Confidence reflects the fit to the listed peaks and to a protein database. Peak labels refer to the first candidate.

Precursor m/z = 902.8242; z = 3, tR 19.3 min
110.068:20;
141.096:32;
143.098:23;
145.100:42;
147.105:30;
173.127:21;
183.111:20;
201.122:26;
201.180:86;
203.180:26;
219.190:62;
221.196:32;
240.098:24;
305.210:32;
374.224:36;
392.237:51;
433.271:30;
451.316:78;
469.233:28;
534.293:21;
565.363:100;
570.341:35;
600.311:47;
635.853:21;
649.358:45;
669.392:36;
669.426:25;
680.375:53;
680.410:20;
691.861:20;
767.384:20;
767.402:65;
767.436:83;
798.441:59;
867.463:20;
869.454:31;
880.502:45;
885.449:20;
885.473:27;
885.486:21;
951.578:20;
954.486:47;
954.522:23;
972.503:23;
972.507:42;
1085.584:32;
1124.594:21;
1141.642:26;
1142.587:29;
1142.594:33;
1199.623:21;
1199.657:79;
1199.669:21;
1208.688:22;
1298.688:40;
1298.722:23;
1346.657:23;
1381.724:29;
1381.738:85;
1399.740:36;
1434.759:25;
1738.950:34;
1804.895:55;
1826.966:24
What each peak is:
451.316 → y1+ +K[iTRAQ8plex]
565.363 → y2+ +N
433.271 → b1+ +[iTRAQ8plex]-Q
570.341 → b2+ +H
669.392 → b3+ +V
798.441 → b4+ +E
885.473 → b5+ +S
972.503 → b6+ +S
1085.584 → b7+ +L
1142.594 → b8+ +G
1199.623 → b9+ +G
600.311 → b9++
1298.688 → b10+ +V
1399.740 → b11+ +T
867.463 → b5-H2O+
954.486 → b6-H2O+
534.293 → b7-H2O++
1124.594 → b8-H2O+
1381.738 → b11-H2O+
691.861 → b11-NH3++
305.210 → intact tag
Proposed peptide: [iTRAQ8plex]-QHVESSLGGVTVEEAISNNK[iTRAQ8plex]
Confidence: very likely, 95%
Calculated monoisotopic mass: 2705.4445 Da; Cleavages seen: 13 of 19; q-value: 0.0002

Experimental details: Origin (species): Arachis hypogaea. Conditions of this sample: run type: fraction series; material: shell; extract: high-pH reversed-phase peptide fraction; itraq channels: mixed treatment conditions. Protease: trypsin. Analysis was carried out on TripleTOF 5600.